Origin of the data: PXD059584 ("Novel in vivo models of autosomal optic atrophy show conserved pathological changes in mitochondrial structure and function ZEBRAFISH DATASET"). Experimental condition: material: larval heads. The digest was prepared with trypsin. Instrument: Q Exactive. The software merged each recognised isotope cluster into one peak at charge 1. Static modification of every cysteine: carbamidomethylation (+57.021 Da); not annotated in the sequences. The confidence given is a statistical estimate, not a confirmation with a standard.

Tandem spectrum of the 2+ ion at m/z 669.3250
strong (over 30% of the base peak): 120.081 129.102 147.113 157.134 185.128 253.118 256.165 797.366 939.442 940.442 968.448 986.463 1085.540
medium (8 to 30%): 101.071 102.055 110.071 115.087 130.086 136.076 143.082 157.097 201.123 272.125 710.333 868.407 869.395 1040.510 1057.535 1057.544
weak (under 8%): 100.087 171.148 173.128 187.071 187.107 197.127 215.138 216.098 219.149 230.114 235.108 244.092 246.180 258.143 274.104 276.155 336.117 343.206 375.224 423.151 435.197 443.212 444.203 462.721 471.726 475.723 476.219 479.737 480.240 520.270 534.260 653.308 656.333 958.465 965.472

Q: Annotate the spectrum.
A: [(253.118, "y2 +FS"), (965.472, "y8"), (157.097, "b2 +VG"), (272.125, "b3 +D"), (443.212, "b8++"), (986.463, "b9 +T"), (1085.540, "b10 +V"), (235.108, "y2-H2O"), (968.448, "b9-H2O"), (534.260, "b10-H2O++"), (129.102, "a2"), (958.465, "a9"), (1057.535, "a10"), (274.104, "internal-GDT"), (101.071, "imm(Q)"), (120.081, "imm(F)")]

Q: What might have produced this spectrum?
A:
1. VGDTNQRNTVFS (99%)

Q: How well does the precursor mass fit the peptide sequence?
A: Referenced to the computed m/z of 669.3258, the error is -1.3 ppm.

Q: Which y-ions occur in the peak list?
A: y2 and y8.

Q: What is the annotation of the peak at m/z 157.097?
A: The peak at m/z 157.097 is b2: the first 2 residues (VG), charge 1+.